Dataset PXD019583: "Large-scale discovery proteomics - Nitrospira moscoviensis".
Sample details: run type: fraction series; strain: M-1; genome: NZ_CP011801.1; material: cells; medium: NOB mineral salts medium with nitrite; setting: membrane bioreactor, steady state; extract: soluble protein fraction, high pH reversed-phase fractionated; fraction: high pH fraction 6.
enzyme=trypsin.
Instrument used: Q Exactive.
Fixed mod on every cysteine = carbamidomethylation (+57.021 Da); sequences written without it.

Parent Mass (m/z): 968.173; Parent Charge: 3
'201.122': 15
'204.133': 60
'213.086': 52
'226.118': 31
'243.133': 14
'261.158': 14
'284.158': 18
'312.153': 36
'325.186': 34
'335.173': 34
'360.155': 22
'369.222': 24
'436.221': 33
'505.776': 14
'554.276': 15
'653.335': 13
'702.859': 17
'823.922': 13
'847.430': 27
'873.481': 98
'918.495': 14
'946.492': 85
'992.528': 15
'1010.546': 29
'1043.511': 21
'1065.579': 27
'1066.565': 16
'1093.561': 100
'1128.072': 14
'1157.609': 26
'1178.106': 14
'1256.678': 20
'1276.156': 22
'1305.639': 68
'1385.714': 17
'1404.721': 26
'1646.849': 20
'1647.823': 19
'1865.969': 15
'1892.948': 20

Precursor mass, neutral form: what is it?
With 1.00728 as the proton mass, (m/z − 1.00728) × 3 = 2901.497 Da.

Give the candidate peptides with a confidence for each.
IYDRGELVFPDVIEVFHPQVITMGK - 99%

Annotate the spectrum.
y(2)	204.133
internal PD	213.086
internal PQ	226.118
internal EL	243.133
internal PDV	312.153
internal PQV	325.186
y(3)	335.173
internal FPD	360.155
y(4)	436.221
y(9)^2	505.776
internal PDVIE	554.276
b(11)^2	653.335
b(12)^2	702.859
b(14)^2	823.922
b(7)	847.430
y(8)	873.481
a(8)	918.495
b(8)	946.492
y(9)-H2O	992.528
y(9)	1010.546
b(9)	1093.561
b(19)^2	1128.072
y(10)	1157.609
y(21)^2	1178.106
y(11)	1256.678
b(22)-NH3^2	1276.156
b(11)	1305.639
y(12)	1385.714
b(12)	1404.721
b(14)	1646.849
b(16)	1892.948

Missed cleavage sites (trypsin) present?
Count: 1. Location: after R4.

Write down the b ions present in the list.
b7, b8, b9, b11, b12, b14, b16 and b19.

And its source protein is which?
Pyruvate:ferredoxin oxidoreductase gamma subunit (porC, A0A0K2G9G6), residues 62 to 86.

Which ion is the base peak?
At m/z 1093.561 the ion is b(9), which denotes the first 9 residues (IYDRGELVF), charge 1+.